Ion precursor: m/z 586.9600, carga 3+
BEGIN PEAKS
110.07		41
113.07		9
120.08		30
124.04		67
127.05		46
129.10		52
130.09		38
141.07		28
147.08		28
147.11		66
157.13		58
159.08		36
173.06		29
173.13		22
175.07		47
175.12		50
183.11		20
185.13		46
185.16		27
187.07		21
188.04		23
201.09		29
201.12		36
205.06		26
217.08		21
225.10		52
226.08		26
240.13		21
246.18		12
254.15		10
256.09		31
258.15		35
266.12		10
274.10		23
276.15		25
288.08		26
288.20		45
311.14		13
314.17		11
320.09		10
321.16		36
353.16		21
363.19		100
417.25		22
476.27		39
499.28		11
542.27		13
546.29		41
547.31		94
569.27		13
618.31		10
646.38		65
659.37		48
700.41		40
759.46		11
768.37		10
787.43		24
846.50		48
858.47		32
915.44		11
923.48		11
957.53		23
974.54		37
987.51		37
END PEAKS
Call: (+43.01)-MDASLSHQSLVALSEK [0.99]
Modifications: carbamylation on the N-terminus; Monoisotopic mass: 1757.8618 Da; Precursor error: -2.1 ppm; Matched intensity: 37%; Backbone bonds with an ion: 9 of 15; Protein match: HAUS augmin-like complex subunit 1 (HAUS1, Q96CS2); Position in protein: 208-223; Neutral mass: 1757.858 Da; Stretches of unproven order: M1-H7
Fragment ions: y3 363.19, y5 547.31, y1 147.11, y6 646.38, y1-H2O 129.10, y8 846.50, Imm-H 110.07, y4 476.27, y1-NH3 130.09, y9 974.54, y2-H2O 258.15, internal DAS-H2O 256.09, y2 276.15, y9-NH3 957.53, internal DAS 274.10, internal SHQ 353.16, y7 759.46

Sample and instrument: This sample is of Homo sapiens origin. These are HCD spectra.